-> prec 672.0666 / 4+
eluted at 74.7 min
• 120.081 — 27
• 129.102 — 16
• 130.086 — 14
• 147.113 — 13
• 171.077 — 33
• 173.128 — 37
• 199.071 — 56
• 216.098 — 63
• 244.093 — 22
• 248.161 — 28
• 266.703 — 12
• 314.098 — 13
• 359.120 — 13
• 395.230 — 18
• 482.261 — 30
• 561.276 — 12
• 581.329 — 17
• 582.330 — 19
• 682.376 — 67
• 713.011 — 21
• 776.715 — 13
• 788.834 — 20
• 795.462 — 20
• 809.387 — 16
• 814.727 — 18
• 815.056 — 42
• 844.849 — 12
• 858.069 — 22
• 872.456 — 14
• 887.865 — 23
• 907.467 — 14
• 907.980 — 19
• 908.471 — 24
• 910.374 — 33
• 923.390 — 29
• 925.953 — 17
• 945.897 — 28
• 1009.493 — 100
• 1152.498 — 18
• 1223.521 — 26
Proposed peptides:
- [Carbamidomethyl]-GEDATHPAC[Carbamidomethyl]QRFYNDALTVSFTK, 0.70
- GE[Carbamidomethyl]DATHPAC[Carbamidomethyl]QRFYNDALTVSFTK, 0.05
- another sequence or form, 0.25
Same sequence; the site is what is uncertain.
Interpreted peaks (best match): y1 +K (147.11), y2 +T (248.16), y3 +F (395.23), y4 +S (482.26), y5 +V (581.33), y6 +T (682.38), y7 +L (795.46), y17^2 (1009.49), y21^3 (814.73), b2 +[Carbamidomethyl]-GE (244.09), b3 +D (359.12), b15^2 (910.37), b16^2 +A (945.90), y1-18 (129.10), y1-17 (130.09), a2 (216.10), imm(F) (120.08), y21^3 13C (815.06)

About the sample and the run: Sample source (organism): Trichoplusia ni. Recorded for this sample: strain: High Five cells; material: purified recombinant human UBR4/KCMF1/CALM1 complex with copurified insect proteins; extract: HisTrap affinity and size-exclusion purification. The digestion used trypsin. Mass spectrometer Orbitrap Exploris 480, fragmentation HCD.